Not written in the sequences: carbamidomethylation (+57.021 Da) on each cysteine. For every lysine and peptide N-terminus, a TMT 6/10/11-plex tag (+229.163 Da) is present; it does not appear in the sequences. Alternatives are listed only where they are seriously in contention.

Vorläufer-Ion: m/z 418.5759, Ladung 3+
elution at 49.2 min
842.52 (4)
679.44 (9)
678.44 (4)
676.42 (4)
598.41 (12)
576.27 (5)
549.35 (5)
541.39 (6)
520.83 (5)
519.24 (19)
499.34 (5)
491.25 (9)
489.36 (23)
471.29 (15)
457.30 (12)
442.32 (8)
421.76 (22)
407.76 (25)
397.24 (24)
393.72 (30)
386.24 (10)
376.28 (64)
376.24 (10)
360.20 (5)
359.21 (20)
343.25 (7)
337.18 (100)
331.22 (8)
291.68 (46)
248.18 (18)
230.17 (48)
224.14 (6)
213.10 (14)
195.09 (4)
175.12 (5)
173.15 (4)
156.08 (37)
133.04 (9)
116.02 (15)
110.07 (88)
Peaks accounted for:
- y1 +R, 175.12
- y3 +QG, 360.20
- y5 +TD, 576.27
- b1 +L, 343.25
- b2 +V, 442.32
- b3 +V, 541.39
- b4 +H, 678.44
- imm. H, 110.07
- tag ion, 230.17
Candidate: LVVHTDQGR
Conf.: 50%
Other contenders: none found
Precursor neutral mass: 1252.706 Da

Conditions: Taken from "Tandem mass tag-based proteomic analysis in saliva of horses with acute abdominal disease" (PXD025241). The sample was sourced from Equus caballus. The sample: material: saliva; mixed conditions: acute abdominal disease and healthy horses with pooled internal standard. For digestion, trypsin was used. MS instrument: Q Exactive Plus.